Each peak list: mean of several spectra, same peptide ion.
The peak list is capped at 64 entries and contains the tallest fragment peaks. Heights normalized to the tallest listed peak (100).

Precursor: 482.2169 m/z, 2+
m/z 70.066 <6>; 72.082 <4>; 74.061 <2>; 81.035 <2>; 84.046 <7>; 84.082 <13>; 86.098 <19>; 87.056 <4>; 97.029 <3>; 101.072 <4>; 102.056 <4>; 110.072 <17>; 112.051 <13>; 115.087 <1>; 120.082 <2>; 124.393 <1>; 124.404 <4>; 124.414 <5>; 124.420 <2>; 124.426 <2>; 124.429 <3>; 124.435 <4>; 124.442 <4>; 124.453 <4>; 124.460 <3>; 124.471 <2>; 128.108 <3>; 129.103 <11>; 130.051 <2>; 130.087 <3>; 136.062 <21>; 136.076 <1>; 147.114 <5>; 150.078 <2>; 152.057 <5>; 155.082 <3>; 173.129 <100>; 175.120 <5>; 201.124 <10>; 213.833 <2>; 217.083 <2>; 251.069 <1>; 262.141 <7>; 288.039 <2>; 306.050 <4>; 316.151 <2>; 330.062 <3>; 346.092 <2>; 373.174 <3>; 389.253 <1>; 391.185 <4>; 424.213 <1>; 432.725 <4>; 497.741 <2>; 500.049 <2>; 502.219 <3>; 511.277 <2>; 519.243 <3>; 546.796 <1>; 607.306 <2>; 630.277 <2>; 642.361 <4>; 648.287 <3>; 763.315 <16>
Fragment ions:
y1 147.114
y2 262.141
y3 391.185
y4 519.243
y5 648.287
y6 763.315
b2 201.124
b3 316.151
y1-H2O 129.103
y1-NH3 130.087
y3-H2O 373.174
y4-NH3 502.219
y5-H2O 630.277
a2 173.129
Imm-E-H2O 84.046
Imm-K-NH3 84.082
Imm-L/I 86.098
Imm-Q 101.072
Imm-E 102.056
Putative peptide: SIDEQEDK - firm, 99%
Modifications: none; Elemental formula: C38H62N10O19; Explained intensity: 57%; Protein match: tRNA sulfurtransferase (thiI, P77718); Residues: 415-422; Taxon: Escherichia coli

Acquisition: Taxonomy: Escherichia coli. Spectra were acquired by HCD fragmentation.